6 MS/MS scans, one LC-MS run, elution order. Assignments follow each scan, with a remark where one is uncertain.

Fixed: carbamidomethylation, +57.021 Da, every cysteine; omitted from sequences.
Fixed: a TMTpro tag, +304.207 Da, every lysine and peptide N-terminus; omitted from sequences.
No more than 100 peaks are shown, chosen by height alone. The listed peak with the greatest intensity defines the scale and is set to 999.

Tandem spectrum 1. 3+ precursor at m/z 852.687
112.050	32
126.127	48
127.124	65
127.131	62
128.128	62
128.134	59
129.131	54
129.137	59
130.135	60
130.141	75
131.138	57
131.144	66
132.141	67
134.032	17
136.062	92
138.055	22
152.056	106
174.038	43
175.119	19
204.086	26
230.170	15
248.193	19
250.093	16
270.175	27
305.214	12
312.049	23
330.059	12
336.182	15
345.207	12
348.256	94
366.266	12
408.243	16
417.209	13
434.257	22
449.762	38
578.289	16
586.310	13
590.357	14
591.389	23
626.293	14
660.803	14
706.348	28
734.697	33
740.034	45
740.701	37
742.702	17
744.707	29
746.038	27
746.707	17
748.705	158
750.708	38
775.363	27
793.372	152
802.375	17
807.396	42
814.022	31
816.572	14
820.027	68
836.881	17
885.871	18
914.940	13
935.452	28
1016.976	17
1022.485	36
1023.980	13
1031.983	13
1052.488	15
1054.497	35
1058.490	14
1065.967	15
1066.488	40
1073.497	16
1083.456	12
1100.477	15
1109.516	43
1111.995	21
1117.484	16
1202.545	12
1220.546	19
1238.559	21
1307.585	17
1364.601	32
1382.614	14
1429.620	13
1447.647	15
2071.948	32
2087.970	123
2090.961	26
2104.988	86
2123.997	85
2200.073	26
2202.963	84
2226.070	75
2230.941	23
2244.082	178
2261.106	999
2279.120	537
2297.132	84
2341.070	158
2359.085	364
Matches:
1. ERS[+79.9663]RT[+79.9663]GS[+79.9663]ESSQTGASATSGR - probable
Peak annotations: {"175.12": "y1+", "578.29": "y6+", "706.35": "y8+", "807.40": "y9+", "935.45": "y10+", "1022.49": "y11+", "1109.52": "y12+", "1238.56": "y13+", "434.26": "b1+", "590.36": "b2+", "1220.55": "y13-H2O+", "1307.59": "y14-H3PO4+", "1364.60": "y15-H3PO4+", "408.24": "b4-H3PO4++", "820.03": "prec-H3PO4+++", "305.21": "whole tag", "126.13": "reporter ion", "127.12": "reporter ion", "127.13": "reporter ion", "128.13": "reporter ion", "128.13": "reporter ion", "129.13": "reporter ion", "129.14": "reporter ion", "130.14": "reporter ion", "130.14": "reporter ion", "131.14": "reporter ion", "131.14": "reporter ion", "132.14": "reporter ion"}

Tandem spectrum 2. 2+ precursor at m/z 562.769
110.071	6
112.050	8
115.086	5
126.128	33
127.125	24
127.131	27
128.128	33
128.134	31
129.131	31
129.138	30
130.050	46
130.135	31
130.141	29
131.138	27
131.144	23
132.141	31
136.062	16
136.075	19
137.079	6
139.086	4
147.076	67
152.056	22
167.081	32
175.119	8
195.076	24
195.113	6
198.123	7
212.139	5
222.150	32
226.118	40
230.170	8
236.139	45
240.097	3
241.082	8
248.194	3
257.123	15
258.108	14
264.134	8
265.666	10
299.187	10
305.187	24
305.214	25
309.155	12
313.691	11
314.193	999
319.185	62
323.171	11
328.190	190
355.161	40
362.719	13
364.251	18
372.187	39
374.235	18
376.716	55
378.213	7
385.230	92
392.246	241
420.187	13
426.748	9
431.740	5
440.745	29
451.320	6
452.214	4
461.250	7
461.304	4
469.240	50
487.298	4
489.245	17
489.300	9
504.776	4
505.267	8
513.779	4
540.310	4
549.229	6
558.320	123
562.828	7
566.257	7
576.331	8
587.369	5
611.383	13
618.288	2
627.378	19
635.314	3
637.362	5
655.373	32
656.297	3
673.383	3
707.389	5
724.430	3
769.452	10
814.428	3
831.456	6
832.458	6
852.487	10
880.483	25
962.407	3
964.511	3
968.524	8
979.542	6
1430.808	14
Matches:
1. SPS[+79.9663]PPQQ - confident
Peak annotations: {"147.08": "y1+", "372.19": "y3+", "469.24": "y4+", "392.25": "b1+", "489.30": "b2+", "656.30": "b3+", "257.12": "y2-H2O+", "258.11": "y2-NH3+", "355.16": "y3-NH3+", "452.21": "y4-NH3+", "635.31": "y6-H3PO4+", "558.32": "b3-H3PO4+", "655.37": "b4-H3PO4+", "880.48": "b6-H3PO4+", "364.25": "a1+", "461.30": "a2+", "513.78": "prec-H3PO4++", "323.17": "internal-PPQ", "305.21": "whole tag", "126.13": "reporter ion", "127.13": "reporter ion", "127.13": "reporter ion", "128.13": "reporter ion", "128.13": "reporter ion", "129.13": "reporter ion", "129.14": "reporter ion", "130.14": "reporter ion", "130.14": "reporter ion", "131.14": "reporter ion", "131.14": "reporter ion", "132.14": "reporter ion"}

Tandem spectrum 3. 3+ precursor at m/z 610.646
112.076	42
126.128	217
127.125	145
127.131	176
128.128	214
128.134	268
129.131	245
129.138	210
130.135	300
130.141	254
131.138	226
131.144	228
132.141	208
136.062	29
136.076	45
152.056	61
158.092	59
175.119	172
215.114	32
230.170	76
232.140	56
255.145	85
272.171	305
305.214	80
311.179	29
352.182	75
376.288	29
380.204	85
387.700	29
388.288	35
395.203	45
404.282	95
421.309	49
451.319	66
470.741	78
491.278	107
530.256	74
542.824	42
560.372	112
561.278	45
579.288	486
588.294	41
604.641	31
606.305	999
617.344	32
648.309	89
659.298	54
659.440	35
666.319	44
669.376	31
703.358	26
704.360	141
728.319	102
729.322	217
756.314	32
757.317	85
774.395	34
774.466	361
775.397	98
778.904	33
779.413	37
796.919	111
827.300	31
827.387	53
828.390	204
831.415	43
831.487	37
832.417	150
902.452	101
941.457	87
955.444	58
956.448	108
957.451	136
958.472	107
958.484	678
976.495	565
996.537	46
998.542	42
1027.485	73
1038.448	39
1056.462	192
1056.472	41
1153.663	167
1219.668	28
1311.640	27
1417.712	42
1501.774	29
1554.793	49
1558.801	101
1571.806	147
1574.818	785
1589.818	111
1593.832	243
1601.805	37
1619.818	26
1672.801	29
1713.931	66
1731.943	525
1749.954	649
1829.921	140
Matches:
1. DPEQGPAPQACSLR - unlikely
Peak annotations: {"175.12": "y1+", "606.31": "y5+", "902.45": "y8+", "774.40": "b4+", "831.42": "b5+", "158.09": "y1-NH3+", "588.29": "y5-H2O+", "648.31": "y12-H2O++", "604.64": "prec-H2O+++", "1829.92": "prec+", "305.21": "whole tag", "126.13": "reporter ion", "127.13": "reporter ion", "127.13": "reporter ion", "128.13": "reporter ion", "128.13": "reporter ion", "129.13": "reporter ion", "129.14": "reporter ion", "130.14": "reporter ion", "130.14": "reporter ion", "131.14": "reporter ion", "131.14": "reporter ion", "132.14": "reporter ion"}

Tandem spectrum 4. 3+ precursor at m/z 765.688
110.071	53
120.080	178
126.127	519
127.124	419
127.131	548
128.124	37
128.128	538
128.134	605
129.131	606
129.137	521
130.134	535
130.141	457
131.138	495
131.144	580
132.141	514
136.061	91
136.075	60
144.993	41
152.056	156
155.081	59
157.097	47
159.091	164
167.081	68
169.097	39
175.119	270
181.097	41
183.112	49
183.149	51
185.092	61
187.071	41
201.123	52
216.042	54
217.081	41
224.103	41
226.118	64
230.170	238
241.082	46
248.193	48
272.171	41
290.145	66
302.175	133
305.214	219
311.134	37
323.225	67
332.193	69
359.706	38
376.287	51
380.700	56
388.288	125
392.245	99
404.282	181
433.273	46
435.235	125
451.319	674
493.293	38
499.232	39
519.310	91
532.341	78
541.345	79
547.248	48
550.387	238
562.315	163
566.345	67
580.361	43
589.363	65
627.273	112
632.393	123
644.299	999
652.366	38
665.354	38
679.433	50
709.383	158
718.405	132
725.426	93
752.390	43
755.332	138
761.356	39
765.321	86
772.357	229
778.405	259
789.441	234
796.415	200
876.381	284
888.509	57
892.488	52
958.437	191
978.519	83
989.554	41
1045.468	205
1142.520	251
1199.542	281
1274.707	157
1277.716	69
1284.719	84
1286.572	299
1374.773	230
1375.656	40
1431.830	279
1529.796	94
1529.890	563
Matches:
1. STS[+79.9663]FSLSGPSWQPQEDR via the M+2 peak - probable
Peak annotations: {"175.12": "y1+", "290.15": "y2+", "547.25": "y4+", "644.30": "y5+", "772.36": "y6+", "958.44": "y7+", "1045.47": "y8+", "1142.52": "y9+", "1199.54": "y10+", "1286.57": "y11+", "392.25": "b1+", "493.29": "b2+", "627.27": "y5-NH3+", "755.33": "y6-NH3+", "562.32": "b3-H3PO4+", "709.38": "b4-H3PO4+", "796.42": "b5-H3PO4+", "876.38": "b5-H2O+", "499.23": "internal-PSWQ", "120.08": "immonium F", "159.09": "immonium W", "305.21": "whole tag", "126.13": "reporter ion", "127.12": "reporter ion", "127.13": "reporter ion", "128.12": "reporter ion", "128.13": "reporter ion", "128.13": "reporter ion", "129.13": "reporter ion", "129.14": "reporter ion", "130.13": "reporter ion", "130.14": "reporter ion", "131.14": "reporter ion", "131.14": "reporter ion", "132.14": "reporter ion"}

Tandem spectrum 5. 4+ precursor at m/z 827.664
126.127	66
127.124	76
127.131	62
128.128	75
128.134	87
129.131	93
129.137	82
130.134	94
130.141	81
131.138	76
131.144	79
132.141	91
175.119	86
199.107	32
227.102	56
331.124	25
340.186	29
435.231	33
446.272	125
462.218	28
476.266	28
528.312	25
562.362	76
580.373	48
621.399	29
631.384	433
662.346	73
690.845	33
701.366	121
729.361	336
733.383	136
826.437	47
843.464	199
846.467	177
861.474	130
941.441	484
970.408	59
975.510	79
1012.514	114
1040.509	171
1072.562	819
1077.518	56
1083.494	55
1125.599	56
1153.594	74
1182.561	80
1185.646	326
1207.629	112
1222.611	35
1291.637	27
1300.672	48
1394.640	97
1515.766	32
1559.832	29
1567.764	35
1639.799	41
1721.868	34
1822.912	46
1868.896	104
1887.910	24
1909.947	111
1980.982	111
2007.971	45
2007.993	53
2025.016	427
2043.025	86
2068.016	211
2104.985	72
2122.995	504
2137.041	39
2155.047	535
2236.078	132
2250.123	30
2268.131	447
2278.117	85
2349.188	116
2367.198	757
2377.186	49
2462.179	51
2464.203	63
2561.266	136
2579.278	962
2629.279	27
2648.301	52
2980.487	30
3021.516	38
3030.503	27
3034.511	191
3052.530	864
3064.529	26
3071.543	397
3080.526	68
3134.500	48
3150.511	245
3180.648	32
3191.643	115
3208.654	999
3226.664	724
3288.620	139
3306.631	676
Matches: no reliable match

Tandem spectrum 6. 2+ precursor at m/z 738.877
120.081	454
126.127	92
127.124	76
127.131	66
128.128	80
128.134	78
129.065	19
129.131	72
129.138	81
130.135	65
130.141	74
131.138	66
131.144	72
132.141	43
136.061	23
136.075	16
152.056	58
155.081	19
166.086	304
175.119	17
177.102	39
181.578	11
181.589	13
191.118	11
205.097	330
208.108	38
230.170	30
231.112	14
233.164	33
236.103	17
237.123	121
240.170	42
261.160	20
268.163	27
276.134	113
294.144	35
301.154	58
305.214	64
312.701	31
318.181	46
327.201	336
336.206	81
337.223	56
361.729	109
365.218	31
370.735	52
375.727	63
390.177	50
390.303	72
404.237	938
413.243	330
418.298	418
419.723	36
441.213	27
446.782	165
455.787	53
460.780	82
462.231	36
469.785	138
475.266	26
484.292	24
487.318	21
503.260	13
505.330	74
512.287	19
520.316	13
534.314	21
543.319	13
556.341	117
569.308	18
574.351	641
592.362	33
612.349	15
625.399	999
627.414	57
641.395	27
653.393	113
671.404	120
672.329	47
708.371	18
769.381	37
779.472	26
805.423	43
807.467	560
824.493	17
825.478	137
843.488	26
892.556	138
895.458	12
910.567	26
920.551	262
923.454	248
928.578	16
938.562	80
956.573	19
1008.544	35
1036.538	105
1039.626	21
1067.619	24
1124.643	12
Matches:
1. LSS[+79.9663]PPGLFGAF - confident
Peak annotations: {"166.09": "y1+", "237.12": "y2+", "294.14": "y3+", "441.21": "y4+", "708.37": "y7+", "805.42": "y8+", "418.30": "b1+", "505.33": "b2+", "672.33": "b3+", "769.38": "b4+", "923.45": "b6+", "1036.54": "b7+", "276.13": "y3-H2O+", "487.32": "b2-H2O+", "574.35": "b3-H3PO4+", "671.40": "b4-H3PO4+", "825.48": "b6-H3PO4+", "938.56": "b7-H3PO4+", "390.30": "a1+", "895.46": "a6+", "1008.54": "a7+", "268.16": "internal-PGL", "318.18": "internal-GLF", "365.22": "internal-PPGL", "512.29": "internal-PPGLF", "569.31": "internal-PPGLFG", "120.08": "immonium F", "305.21": "whole tag", "126.13": "reporter ion", "127.12": "reporter ion", "127.13": "reporter ion", "128.13": "reporter ion", "128.13": "reporter ion", "129.13": "reporter ion", "129.14": "reporter ion", "130.14": "reporter ion", "130.14": "reporter ion", "131.14": "reporter ion", "131.14": "reporter ion", "132.14": "reporter ion"}

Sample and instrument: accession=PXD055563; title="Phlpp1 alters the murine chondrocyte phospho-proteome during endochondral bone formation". Species of origin: Mus musculus. Conditions of this sample: material: chondrocytes; extract: phosphopeptide enriched (Fe-NTA); fraction: 07. Digestion protease: trypsin. Acquisition was done on Orbitrap Fusion Lumos.